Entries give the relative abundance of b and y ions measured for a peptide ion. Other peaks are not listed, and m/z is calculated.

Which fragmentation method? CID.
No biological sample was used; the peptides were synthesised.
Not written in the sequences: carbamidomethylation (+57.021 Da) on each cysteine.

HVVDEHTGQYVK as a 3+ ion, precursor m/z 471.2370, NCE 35
451.23(1.000) b4,588.29(0.414) y10^2,481.24(0.335) y8^2,237.13(0.286) b2,695.37(0.281) y6,583.76(0.246) b10^2,594.32(0.233) y5,580.27(0.191) b5,637.82(0.183) y11^2,633.30(0.173) b11^2
359.17(0.144) b6^2,409.24(0.140) y3,409.69(0.140) b7^2,416.72(0.102) y7^2,502.23(0.093) b9^2,246.18(0.076) y2,147.11(0.071) y1,336.20(0.040) b3,438.20(0.032) b8^2,348.19(0.025) y6^2
717.33(0.017) b6,226.12(0.010) b4^2,832.43(0.009) y7,818.38(0.005) b7,1003.46(0.004) b9,269.16(0.004) y4^2,1076.50(0.004) y9,205.13(0.003) y3^2,961.47(0.002) y8,1166.52(0.002) b10
875.40(0.001) b8

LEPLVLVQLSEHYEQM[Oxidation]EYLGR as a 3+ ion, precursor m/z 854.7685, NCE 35
1160.59(1.000) y19^2,1166.08(0.127) b19^2,1055.52(0.117) y17^2,1005.63(0.110) b9,1005.98(0.110) y16^2,949.44(0.105) y15^2,1109.54(0.094) b18^2,1028.01(0.079) b17^2,835.88(0.071) y13^2,899.91(0.046) y14^2
779.34(0.044) y12^2,508.29(0.042) y4,735.82(0.038) y11^2,912.42(0.037) y7,665.42(0.034) b6,963.49(0.031) b16^2,825.94(0.028) b14^2,637.33(0.025) y5,764.49(0.024) b7,345.22(0.022) y3
784.37(0.021) y6,552.34(0.020) b5,671.30(0.020) y10^2,1112.06(0.018) y18^2,889.97(0.017) b15^2,1194.59(0.014) b20^2,892.55(0.012) b8,243.13(0.012) b2,1092.67(0.011) b10,1650.87(0.010) b14
456.72(0.009) y7^2,453.27(0.009) b4,679.89(0.009) b12^2,1041.47(0.008) y8,761.42(0.007) b13^2,602.77(0.006) y9^2,521.24(0.005) y8^2,340.19(0.004) b3,1521.83(0.004) b13,1204.53(0.004) y9
1225.11(0.004) y20^2,392.69(0.002) y6^2,1778.93(0.002) b15,1221.71(0.002) b11,1358.77(0.001) b12,1341.59(0.001) y10

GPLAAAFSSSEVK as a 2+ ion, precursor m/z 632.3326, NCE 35
783.39(1.000) y7,854.43(0.954) y8,925.46(0.844) y9,481.28(0.600) b6,410.24(0.433) b5,996.50(0.432) y10,549.29(0.330) y5,339.20(0.251) b4,462.26(0.208) y4,1117.55(0.189) b12
715.38(0.184) b8,802.41(0.121) b9,268.17(0.115) b3,463.23(0.106) y9^2,1018.48(0.098) b11,246.18(0.090) y2,603.82(0.076) y12^2,889.44(0.061) b10,1109.58(0.060) y11,375.22(0.058) y3
392.20(0.050) y7^2,555.30(0.036) y11^2,636.32(0.003) y6,628.35(0.001) b7

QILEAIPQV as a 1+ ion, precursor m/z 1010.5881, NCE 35
668.40(1.000) b6,555.31(0.214) b5,343.20(0.108) y3,893.51(0.049) b8,527.32(0.026) y5,456.28(0.026) y4,355.23(0.017) b3,484.28(0.015) b4,769.45(0.013) y7,765.45(0.013) b7
656.36(0.007) y6,882.53(0.001) y8

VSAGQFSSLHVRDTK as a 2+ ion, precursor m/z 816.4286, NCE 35
1384.70(1.000) b13,755.42(0.631) y6,692.85(0.601) b13^2,1042.56(0.560) y9,723.38(0.520) y13^2,743.38(0.494) b14^2,766.89(0.471) y14^2,1189.63(0.433) y10,1113.57(0.429) b11,687.86(0.425) y12^2
519.29(0.396) y4,618.36(0.382) y5,955.53(0.357) y8,1014.50(0.324) b10,659.35(0.280) y11^2,868.50(0.231) y7,248.16(0.177) y2,1269.67(0.166) b12,635.34(0.152) b12^2,764.36(0.130) b8
557.29(0.117) b11^2,677.33(0.096) b7,590.29(0.089) b6,877.44(0.078) b9,595.32(0.076) y10^2,443.22(0.075) b5,363.19(0.062) y3,1374.71(0.048) y12,1485.74(0.041) b14,1317.69(0.036) y11
258.14(0.028) b3,315.17(0.024) b4,507.75(0.016) b10^2,1445.75(0.011) y13,478.27(0.009) y8^2

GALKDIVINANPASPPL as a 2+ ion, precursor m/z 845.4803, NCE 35
1364.75(1.000) b14,326.21(0.597) y3,810.51(0.495) b8,880.45(0.322) y9,1109.63(0.293) b11,581.33(0.231) y6,697.42(0.218) b7,993.54(0.203) y10,995.59(0.154) b10,1277.72(0.112) b13
1092.60(0.107) y11,695.37(0.099) y7,598.36(0.080) b6,413.24(0.075) y4,924.55(0.072) b9,766.41(0.054) y8,555.32(0.045) b11^2,731.41(0.029) b15^2,779.93(0.028) b16^2,682.88(0.024) b14^2
781.45(0.016) y15^2,1320.72(0.013) y13,1206.68(0.012) b12,485.27(0.011) b5,1205.69(0.007) y12,370.24(0.007) b4,724.91(0.007) y14^2,1461.81(0.006) b15,639.36(0.004) b13^2,816.97(0.004) y16^2
484.28(0.003) y5,1448.81(0.002) y14,498.30(0.001) b10^2,405.76(0.001) b8^2,1561.89(0.001) y15,242.15(0.001) b3

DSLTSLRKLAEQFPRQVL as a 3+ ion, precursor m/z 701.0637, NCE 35
893.52(1.000) y15^2,612.38(0.664) y5,843.00(0.565) y14^2,759.45(0.324) y6,985.54(0.289) b17^2,950.06(0.266) y16^2,887.51(0.237) y7,936.01(0.205) b16^2,671.87(0.190) b12^2,1087.59(0.170) y9
1016.55(0.129) y8,507.80(0.104) b9^2,799.48(0.103) y13^2,607.84(0.089) b11^2,742.94(0.087) y12^2,871.98(0.086) b15^2,901.51(0.082) b8,745.40(0.081) b13^2,664.89(0.075) y11^2,773.42(0.060) b7
617.31(0.054) b6,543.32(0.048) b10^2,417.20(0.041) b4,515.33(0.036) y4,508.78(0.031) y8^2,1014.59(0.027) b9,1085.63(0.025) b10,451.26(0.023) b8^2,1200.67(0.022) y10,1214.67(0.020) b11
316.15(0.016) b3,504.23(0.015) b5,380.23(0.014) y6^2,444.26(0.012) y7^2,231.17(0.011) y2,306.70(0.011) y5^2,258.17(0.010) y4^2,993.58(0.010) y17^2,544.30(0.009) y9^2,387.21(0.008) b7^2
359.23(0.007) y3,1328.77(0.007) y11,203.07(0.006) b2,1489.80(0.004) b13,1342.73(0.004) b12,793.93(0.001) b14^2